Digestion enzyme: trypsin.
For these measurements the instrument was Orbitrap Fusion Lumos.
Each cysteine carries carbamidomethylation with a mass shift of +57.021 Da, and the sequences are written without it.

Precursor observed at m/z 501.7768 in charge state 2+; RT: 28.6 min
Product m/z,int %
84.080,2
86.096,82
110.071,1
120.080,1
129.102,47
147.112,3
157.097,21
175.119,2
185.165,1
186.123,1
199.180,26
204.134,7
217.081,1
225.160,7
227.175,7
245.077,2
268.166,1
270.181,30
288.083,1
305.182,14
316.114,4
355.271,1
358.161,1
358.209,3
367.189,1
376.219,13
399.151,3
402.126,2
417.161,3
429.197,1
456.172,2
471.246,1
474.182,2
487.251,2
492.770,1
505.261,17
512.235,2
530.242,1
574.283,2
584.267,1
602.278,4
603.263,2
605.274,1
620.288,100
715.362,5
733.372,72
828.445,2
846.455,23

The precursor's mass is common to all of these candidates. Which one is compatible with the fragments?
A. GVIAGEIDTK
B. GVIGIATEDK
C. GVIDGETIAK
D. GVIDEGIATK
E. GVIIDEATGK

The answer is E.

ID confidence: confident, 99%
Ions assigned: {"y1": 147.112, "y2": 204.134, "y3": 305.182, "y4": 376.219, "y5": 505.261, "y6": 620.288, "y7": 733.372, "y7^2": 367.189, "y8": 846.455, "b2": 157.097, "b3": 270.181, "y2-H2O": 186.123, "y4-H2O": 358.209, "y5-H2O": 487.251, "y6-H2O": 602.278, "y6-NH3": 603.263, "y7-H2O": 715.362, "y8-H2O": 828.445, "a2": 129.102, "p-H2O^2": 492.770, "internal II-CO": 199.180, "internal DE-CO": 217.081, "internal II": 227.175, "internal DE": 245.077, "internal DEA": 316.114, "internal IDE": 358.161, "internal DEAT": 417.161, "internal IDEA": 429.197, "internal IIDE": 471.246, "K-NH3 immonium": 84.080, "L/I immonium": 86.096}